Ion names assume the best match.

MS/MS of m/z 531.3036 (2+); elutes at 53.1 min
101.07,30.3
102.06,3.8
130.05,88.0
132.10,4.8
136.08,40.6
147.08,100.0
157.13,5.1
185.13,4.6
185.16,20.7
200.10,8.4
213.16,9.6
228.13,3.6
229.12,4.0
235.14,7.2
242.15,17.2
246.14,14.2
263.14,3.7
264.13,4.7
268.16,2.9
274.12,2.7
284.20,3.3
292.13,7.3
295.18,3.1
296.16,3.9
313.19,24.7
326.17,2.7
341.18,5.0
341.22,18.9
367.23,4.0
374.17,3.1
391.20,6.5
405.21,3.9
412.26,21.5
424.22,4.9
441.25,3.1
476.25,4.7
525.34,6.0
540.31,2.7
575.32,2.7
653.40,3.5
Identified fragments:
- 101.07: Q immonium
- 130.05: y1-NH3
- 136.08: Y immonium
- 147.08: y1
- 157.13: int AI-CO
- 185.13: int AI
- 185.16: a2
- 200.10: int QA
- 213.16: b2
- 228.13: y2-H2O
- 229.12: y2-NH3
- 235.14: int YV-CO
- 242.15: int LQ
- 246.14: y2
- 263.14: int YV
- 264.13: int QY-CO
- 292.13: int QY
- 313.19: int LQA
- 341.22: b3
- 391.20: y3-H2O
- 405.21: int IQY
- 412.26: b4
- 441.25: int QAIQ
- 476.25: int AIQY
- 525.34: b5
- 653.40: b6
Best candidate: VLQAIQYVQ
Conf.: firm, 99%
Calculated monoisotopic mass: 1060.5917 Da; Explained intensity: 90%; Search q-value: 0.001; Observed mass: 1060.593 Da; Specificity: one end was not made by the enzyme; Stretches of unproven order: V1-L2

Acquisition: The sample was taken from Synechococcus elongatus PCC 7942 = FACHB-805. Sample conditions: strain: PCC 7942; material: isolated thylakoid membranes; genotype: wild type; medium: BG11; treatment: growth light (40 µmol photons m-2 s-1); time: 14 days. The protease here was trypsin. The measurements were made on Q Exactive.